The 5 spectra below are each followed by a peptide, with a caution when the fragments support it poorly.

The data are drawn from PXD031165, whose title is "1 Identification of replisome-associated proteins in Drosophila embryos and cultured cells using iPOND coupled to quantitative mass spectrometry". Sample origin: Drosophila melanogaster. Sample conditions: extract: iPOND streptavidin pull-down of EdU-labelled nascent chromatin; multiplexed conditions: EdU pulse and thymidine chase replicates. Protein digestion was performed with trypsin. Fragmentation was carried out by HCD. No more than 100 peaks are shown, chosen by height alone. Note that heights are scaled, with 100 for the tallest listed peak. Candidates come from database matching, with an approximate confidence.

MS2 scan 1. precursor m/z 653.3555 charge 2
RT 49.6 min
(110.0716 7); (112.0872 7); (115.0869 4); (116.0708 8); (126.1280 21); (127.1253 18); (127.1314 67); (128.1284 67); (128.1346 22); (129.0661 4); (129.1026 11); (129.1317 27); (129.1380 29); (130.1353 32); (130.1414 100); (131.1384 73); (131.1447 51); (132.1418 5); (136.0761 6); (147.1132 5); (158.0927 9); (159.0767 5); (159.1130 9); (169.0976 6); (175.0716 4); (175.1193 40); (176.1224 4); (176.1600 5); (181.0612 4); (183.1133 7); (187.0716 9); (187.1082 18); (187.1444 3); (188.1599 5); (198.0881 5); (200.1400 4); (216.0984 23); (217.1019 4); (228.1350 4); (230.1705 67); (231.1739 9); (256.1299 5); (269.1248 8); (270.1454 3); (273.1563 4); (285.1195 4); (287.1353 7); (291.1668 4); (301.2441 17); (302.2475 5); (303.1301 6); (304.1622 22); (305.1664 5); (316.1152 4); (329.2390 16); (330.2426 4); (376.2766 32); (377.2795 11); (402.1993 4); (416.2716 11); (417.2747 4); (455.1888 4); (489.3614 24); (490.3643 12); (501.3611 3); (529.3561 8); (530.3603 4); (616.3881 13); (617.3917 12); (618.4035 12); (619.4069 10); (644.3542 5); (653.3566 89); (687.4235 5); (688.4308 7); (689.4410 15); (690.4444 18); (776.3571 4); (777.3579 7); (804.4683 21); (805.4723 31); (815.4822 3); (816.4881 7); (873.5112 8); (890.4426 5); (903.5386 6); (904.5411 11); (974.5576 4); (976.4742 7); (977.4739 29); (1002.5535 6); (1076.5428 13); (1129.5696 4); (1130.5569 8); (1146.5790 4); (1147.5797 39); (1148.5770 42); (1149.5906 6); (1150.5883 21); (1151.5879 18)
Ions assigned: immonium R-17 at 112.09, reporter at 126.13, reporter at 127.13, reporter at 127.13, reporter at 128.13, reporter at 128.13, reporter at 129.13, reporter at 129.14, reporter at 130.14, reporter at 130.14, reporter at 131.14, reporter at 131.14, reporter M+1 at 132.14, y1-17 at 158.09, y1 at 175.12, y1 M+1 at 176.12, intact tag at 230.17, intact tag M+1 at 231.17, y2-17 at 287.14, a1 at 301.24, a1 M+1 at 302.25, y2 at 304.16, y2 M+1 at 305.17, internal GEE at 316.12, b1 at 329.24, b1 M+1 at 330.24, b2 at 416.27, b2 M+1 at 417.27, a3 at 501.36, b3 at 529.36, b3 M+1 at 530.36, b4 at 616.39, b4 M+1 at 617.39, b5 at 687.42, b5 M+1 at 688.43, y7 at 776.36, y7 M+1 at 777.36, b6 at 815.48, b6 M+1 at 816.49, y9 at 976.47, y9 M+1 at 977.47
Call: (+229.16)-VSLSAQGEER at M+1
Match probability: 0.99
Other possibilities: none found
Measured neutral mass: 1304.696 Da (M+1 peak)

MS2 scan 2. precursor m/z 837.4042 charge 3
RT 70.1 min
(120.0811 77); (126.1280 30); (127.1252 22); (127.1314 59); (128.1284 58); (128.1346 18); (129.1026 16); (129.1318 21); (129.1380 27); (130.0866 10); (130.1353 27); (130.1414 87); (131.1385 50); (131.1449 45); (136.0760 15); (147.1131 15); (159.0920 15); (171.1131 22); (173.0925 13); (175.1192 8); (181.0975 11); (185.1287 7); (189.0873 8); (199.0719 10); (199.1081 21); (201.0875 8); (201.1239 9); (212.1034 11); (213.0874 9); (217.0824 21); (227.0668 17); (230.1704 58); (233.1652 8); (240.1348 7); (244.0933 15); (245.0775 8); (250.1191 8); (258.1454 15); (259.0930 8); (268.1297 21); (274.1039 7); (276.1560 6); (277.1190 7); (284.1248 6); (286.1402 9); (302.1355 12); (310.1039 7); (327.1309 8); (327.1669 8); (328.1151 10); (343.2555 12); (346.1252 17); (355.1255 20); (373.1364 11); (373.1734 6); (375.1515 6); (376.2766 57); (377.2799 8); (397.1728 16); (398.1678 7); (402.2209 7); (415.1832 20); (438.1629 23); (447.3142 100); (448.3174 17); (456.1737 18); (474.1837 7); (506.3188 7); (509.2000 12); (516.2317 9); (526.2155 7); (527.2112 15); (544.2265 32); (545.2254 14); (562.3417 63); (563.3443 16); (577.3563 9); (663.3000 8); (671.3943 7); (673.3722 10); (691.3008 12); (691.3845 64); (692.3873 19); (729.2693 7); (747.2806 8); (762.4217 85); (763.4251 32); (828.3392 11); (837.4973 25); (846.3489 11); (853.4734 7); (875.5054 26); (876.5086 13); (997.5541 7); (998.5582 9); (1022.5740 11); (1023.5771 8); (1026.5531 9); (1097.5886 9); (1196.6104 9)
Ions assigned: immonium F at 120.08, reporter at 126.13, reporter at 127.13, reporter at 127.13, reporter at 128.13, reporter at 128.13, reporter at 129.13, reporter at 129.14, reporter at 130.14, reporter at 130.14, reporter at 131.14, reporter at 131.14, internal PT-28 at 171.11, internal TA at 173.09, internal PT-18 at 181.10, internal LA at 185.13, internal TS at 189.09, internal PT at 199.11, internal AE at 201.09, a2 at 217.08, b2-18 at 227.07, intact tag at 230.17, internal DQ at 244.09, b2 at 245.08, internal EE at 259.09, internal PTS-18 at 268.13, internal ASD at 274.10, internal EF at 277.12, internal SDV-18 at 284.12, internal PTS at 286.14, internal SDV at 302.14, internal SEE-18 at 328.12, internal SEE at 346.13, b3-18 at 355.13, b3 at 373.14, internal ASDV at 373.17, internal TASD at 375.15, y1 at 376.28, y1 M+1 at 377.28, internal PTSE at 415.18, y2 at 447.31, y2 M+1 at 448.32, b4-18 at 456.17, b4 at 474.18, b5-18 at 527.21, internal PTSEE at 544.23, internal PTSEE M+1 at 545.23, y3 at 562.34, y3 M+1 at 563.34, y4-18 at 673.37, y4 at 691.38, y4 M+1 at 692.39, b7-18 at 729.27, b7 at 747.28, y5 at 762.42, y5 M+1 at 763.43, b8-18 at 828.34, b8 at 846.35, y6 at 875.51, y6 M+1 at 876.51, y7 at 1022.57, y7 M+1 at 1023.58
Call: EDQTASDVVPTSEEFLAEDAK(+229.16)
Match probability: 0.99
Other possibilities: none found
Measured neutral mass: 2509.191 Da

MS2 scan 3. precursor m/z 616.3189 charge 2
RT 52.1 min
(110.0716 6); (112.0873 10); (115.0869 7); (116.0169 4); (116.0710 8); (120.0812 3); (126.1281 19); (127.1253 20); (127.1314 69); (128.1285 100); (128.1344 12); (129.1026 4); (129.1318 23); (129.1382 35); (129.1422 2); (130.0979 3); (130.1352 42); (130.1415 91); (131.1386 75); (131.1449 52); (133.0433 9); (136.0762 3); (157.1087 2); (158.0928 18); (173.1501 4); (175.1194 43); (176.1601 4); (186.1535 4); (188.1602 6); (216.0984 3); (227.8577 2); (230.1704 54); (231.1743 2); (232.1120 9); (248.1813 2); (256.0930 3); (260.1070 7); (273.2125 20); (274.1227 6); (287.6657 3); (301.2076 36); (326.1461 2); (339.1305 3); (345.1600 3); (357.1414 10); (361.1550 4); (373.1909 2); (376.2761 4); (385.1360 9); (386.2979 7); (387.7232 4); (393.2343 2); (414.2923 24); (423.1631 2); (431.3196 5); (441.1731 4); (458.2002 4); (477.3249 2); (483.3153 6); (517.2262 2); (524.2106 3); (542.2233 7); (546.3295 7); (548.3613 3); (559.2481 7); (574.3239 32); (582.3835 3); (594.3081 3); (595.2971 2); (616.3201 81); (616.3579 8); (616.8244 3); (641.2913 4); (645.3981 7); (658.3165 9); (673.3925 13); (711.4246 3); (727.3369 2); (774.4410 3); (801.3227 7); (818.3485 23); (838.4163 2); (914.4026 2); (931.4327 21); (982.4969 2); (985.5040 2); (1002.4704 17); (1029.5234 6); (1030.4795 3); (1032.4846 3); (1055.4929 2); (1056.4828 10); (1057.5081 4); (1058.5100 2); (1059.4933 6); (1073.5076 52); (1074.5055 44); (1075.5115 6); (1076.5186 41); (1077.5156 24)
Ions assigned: immonium R-17 at 112.09, reporter at 126.13, reporter at 127.13, reporter at 127.13, reporter at 128.13, reporter at 128.13, reporter at 129.13, reporter at 129.14, reporter at 129.14, reporter at 130.14, reporter at 130.14, reporter at 131.14, reporter at 131.14, immonium C(cam) at 133.04, y1-18 at 157.11, y1-17 at 158.09, y1 at 175.12, intact tag at 230.17, intact tag M+1 at 231.17, internal C(+57.02)V-28 at 232.11, internal TD(-18.01)G at 256.09, internal C(+57.02)V at 260.11, a1 at 273.21, internal IC(+57.02) at 274.12, b1 at 301.21, internal C(+57.02)VT at 361.16, internal IC(+57.02)V at 373.19, internal TD(-18.01)GE at 385.14, a2 at 386.30, b2 at 414.29, y4-17 at 441.17, y4 at 458.20, y5-17 at 542.22, a3 at 546.33, y5 at 559.25, b3 at 574.32, prec^2 at 616.32, prec^2 M+1 at 616.82, y6-17 at 641.29, a4 at 645.40, y6 at 658.32, b4 at 673.39, b5 at 774.44, y7-17 at 801.32, y7 at 818.35, y8-17 at 914.40, y8 at 931.43
Call: (+229.16)-AIC(+57.02)VTD(-18.01)GER
Match probability: 0.80
Other possibilities: (+229.16)-AIC(+57.02)VTDGE(-18.01)R [0.10]
Localization is not certain.
Measured neutral mass: 1230.623 Da

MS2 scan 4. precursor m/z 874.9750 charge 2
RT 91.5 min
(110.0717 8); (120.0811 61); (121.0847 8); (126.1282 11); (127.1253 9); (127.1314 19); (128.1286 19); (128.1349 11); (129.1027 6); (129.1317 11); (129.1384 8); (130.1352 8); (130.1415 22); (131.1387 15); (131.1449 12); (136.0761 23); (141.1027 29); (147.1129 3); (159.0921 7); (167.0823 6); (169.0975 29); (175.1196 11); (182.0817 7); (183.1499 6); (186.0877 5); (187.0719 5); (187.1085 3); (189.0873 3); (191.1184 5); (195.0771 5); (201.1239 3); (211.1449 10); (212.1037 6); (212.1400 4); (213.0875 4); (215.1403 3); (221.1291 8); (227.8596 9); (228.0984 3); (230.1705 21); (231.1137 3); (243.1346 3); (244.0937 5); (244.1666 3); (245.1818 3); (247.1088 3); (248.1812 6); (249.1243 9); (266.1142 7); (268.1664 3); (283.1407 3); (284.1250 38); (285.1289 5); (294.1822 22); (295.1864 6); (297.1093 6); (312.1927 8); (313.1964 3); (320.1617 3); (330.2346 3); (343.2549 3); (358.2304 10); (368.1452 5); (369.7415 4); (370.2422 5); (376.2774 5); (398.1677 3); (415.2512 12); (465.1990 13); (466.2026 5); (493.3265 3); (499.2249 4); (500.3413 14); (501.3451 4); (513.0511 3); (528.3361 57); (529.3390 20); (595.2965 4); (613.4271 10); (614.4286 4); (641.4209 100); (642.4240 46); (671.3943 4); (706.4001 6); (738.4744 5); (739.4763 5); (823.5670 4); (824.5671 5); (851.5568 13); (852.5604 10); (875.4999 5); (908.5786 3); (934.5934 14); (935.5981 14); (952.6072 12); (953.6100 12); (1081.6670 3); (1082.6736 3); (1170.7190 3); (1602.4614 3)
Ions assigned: immonium F at 120.08, immonium F M+1 at 121.08, reporter at 126.13, reporter at 127.13, reporter at 127.13, reporter at 128.13, reporter at 128.13, reporter at 129.13, reporter at 129.14, reporter at 130.14, reporter at 130.14, reporter at 131.14, reporter at 131.14, immonium Y at 136.08, internal PA-28 at 141.10, internal PA at 169.10, y1 at 182.08, internal LP-28 at 183.15, internal AN at 186.09, internal AD at 187.07, internal LP at 211.14, internal NP at 212.10, internal LT at 215.14, internal TF-28 at 221.13, intact tag at 230.17, internal TF-18 at 231.11, internal TF at 249.12, internal ANP at 283.14, internal PAD at 284.13, internal PAD M+1 at 285.13, internal PLT-18 at 294.18, internal PLT-18 M+1 at 295.19, y2 at 297.11, internal PLT at 312.19, internal PLT M+1 at 313.20, internal TFA at 320.16, a1 at 330.23, b1 at 358.23, y3 at 368.15, internal NPAD at 398.17, b2 at 415.25, y4 at 465.20, y4 M+1 at 466.20, a3 at 500.34, a3 M+1 at 501.35, b3 at 528.34, b3 M+1 at 529.34, a4 at 613.43, a4 M+1 at 614.43, b4 at 641.42, b4 M+1 at 642.42, b5 at 738.47, b5 M+1 at 739.48, a6 at 823.57, b6 at 851.56, b6 M+1 at 852.56, b7-18 at 934.59, b7-18 M+1 at 935.60, b7 at 952.61, b7 M+1 at 953.61, b8-18 at 1081.67, b8-18 M+1 at 1082.67, b9 at 1170.72
Call: (+229.16)-QGLLPLTFANPADY
Match probability: 0.99
Other possibilities: none found
Measured neutral mass: 1747.935 Da

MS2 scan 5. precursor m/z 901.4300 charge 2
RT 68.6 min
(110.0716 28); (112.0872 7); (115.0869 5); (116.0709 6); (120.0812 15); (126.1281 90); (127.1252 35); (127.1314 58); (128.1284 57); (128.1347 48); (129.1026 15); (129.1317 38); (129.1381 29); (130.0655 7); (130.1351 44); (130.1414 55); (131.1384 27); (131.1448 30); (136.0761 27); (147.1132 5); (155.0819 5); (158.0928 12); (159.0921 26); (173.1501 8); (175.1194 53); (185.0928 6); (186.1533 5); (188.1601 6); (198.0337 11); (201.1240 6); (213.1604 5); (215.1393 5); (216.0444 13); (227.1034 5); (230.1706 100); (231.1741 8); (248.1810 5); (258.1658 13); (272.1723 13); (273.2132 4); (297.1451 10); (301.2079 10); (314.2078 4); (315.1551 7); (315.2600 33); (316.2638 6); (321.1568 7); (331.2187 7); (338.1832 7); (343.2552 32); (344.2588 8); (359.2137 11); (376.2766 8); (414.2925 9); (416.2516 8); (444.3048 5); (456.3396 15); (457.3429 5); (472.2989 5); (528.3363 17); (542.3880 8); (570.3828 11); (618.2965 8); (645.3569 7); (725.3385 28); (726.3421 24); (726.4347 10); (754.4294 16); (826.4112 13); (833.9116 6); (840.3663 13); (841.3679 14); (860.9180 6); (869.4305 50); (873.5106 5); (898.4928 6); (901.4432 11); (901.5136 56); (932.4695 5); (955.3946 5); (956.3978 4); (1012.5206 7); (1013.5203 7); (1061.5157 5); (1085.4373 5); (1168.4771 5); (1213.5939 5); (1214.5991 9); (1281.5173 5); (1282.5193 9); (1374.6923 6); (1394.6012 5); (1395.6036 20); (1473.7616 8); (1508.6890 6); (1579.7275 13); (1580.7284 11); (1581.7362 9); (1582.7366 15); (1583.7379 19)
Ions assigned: immonium R-17 at 112.09, reporter at 126.13, reporter at 127.13, reporter at 127.13, reporter at 128.13, reporter at 128.13, reporter at 129.13, reporter at 129.14, reporter at 130.14, reporter at 130.14, reporter at 131.14, reporter at 131.14, immonium Y at 136.08, y1-17 at 158.09, immonium W at 159.09, y1 at 175.12, intact tag at 230.17, intact tag M+1 at 231.17, a1 at 315.26, a1 M+1 at 316.26, y2-17 at 321.16, y2 at 338.18, b1 at 343.26, b1 M+1 at 344.26, b2 at 456.34, b2 M+1 at 457.34, a3 at 542.39, b3 at 570.38, y5 at 725.34, y5 M+1 at 726.34, y6 at 840.37, y6 M+1 at 841.37, y7 at 955.39, y7 M+1 at 956.40, b7-64 at 1012.52, b7-64 M+1 at 1013.52, b9-64 at 1213.59, b9-64 M+1 at 1214.60, y10-64 at 1281.52, y10-64 M+1 at 1282.52, y11-64 at 1394.60, y11-64 M+1 at 1395.60
Call: (+229.16)-ILNM(+15.99)EDDSNWYR at M+1
Match probability: 0.99
Other possibilities: none found
Measured neutral mass: 1800.845 Da (M+1 peak)